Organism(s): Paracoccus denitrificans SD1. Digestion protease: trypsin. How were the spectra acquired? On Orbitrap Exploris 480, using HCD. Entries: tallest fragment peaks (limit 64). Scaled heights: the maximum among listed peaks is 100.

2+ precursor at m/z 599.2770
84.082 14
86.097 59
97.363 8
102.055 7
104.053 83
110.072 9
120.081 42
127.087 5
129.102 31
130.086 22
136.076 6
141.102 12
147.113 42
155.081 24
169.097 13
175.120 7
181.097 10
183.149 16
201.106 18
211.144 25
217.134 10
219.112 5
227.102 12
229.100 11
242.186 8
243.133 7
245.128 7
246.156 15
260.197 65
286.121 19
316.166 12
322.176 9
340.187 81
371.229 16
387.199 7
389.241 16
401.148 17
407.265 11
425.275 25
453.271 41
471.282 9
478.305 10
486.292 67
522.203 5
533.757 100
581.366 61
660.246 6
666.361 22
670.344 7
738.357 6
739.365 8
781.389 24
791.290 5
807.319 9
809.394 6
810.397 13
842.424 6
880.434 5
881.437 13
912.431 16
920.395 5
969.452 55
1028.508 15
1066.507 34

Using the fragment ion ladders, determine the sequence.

Taking the precursor at m/z 599.2770 with its charge of 2+, we get a neutral mass of 1196.539 Da.

y ions read from the C-terminal end; the starting point is water plus a proton (19.018):
y1 147.113: +128.095 = K
y2 260.197: +113.084 = L/I
y3 407.265: +147.068 = F
y4 478.305: +71.040 = A
y6 666.361: +188.056 = a gap that could be G + M
y7 781.389: +115.028 = D
y8 912.431: +131.042 = M
y9 969.452: +57.021 = G
y10 1066.507: +97.055 = P
What remains between the final y ion and the whole peptide (MH+)? 131.04 = M

b ladder, starting at 1.007 for a proton, read from the N-terminus:
b2 229.100: +228.093 = a gap that could be D + L/I, or E + V, or M + P, or N + N
b3 286.121: +57.021 = G
b ion 791.290: +505.169 = an unresolved gap
How far from the last b ion to MH+ minus water? 388.25 = an unresolved gap

What the steps support is MPGMD<gap 188.056>AFLK; they leave the rest open. I and L are not distinguished.

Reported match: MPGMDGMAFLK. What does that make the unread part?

GM weighs 188.062, for the gap of 188.056.
Calculated mass 1196.539 Da; observed 1196.539 Da.

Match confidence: 0.99
What each peak is: {"K-NH3 immonium": 84.082, "L/I immonium": 86.097, "M immonium": 104.053, "F immonium": 120.081, "PG-CO internal": 127.087, "y1-H2O": 129.102, "y1-NH3": 130.086, "y1": 147.113, "PG internal": 155.081, "a2": 201.106, "AF internal": 219.112, "b2": 229.100, "y2-H2O": 242.186, "y2": 260.197, "b3": 286.121, "PGMD internal": 401.148, "y3": 407.265, "y4": 478.305, "y10^2": 533.757, "y6": 666.361, "y7": 781.389, "b8": 791.290, "y8": 912.431, "y9": 969.452, "y10": 1066.507}